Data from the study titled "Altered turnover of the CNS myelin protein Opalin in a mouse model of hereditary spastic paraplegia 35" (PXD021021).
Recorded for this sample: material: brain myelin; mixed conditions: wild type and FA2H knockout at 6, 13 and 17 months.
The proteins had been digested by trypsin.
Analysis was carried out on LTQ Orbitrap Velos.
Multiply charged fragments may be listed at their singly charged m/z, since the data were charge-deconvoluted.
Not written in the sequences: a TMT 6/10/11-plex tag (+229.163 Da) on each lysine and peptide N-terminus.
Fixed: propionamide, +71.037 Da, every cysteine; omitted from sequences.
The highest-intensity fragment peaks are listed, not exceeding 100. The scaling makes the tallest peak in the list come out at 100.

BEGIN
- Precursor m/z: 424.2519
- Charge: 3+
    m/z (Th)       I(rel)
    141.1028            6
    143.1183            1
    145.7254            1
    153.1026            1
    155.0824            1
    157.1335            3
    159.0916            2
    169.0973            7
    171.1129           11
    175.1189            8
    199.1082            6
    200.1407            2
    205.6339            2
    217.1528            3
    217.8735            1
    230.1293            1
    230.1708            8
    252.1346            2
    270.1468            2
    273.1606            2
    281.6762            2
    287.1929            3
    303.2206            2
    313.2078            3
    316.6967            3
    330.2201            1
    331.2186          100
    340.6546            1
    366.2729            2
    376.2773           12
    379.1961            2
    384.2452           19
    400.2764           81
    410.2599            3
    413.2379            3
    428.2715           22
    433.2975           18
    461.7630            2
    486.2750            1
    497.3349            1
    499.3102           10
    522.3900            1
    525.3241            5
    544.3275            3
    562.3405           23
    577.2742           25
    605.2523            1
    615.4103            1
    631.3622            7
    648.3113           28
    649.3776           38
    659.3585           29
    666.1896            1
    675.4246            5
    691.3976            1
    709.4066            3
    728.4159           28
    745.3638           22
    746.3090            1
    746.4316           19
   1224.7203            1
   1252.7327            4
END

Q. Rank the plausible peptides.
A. TPPPSQ[Deamidated]GK (99%)

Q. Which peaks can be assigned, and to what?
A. y2^2 217.1528 | cleaved tag 230.1708 | y3-NH3^2 273.1606 | y3^2 281.6762 | a1 303.2206 | b1 331.2186 | y1 376.2773 | internal PPPS 379.1961 | a2 400.2764 | b2-H2O 410.2599 | y6-H2O^2 413.2379 | b2 428.2715 | y2 433.2975 | y7-H2O^2 461.7630 | a3 497.3349 | b3 525.3241 | y3-H2O 544.3275 | y3 562.3405 | y4-H2O 631.3622 | y4 649.3776 | b5-H2O 691.3976 | b5 709.4066 | y5-H2O 728.4159 | y5 746.4316

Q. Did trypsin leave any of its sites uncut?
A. No, none.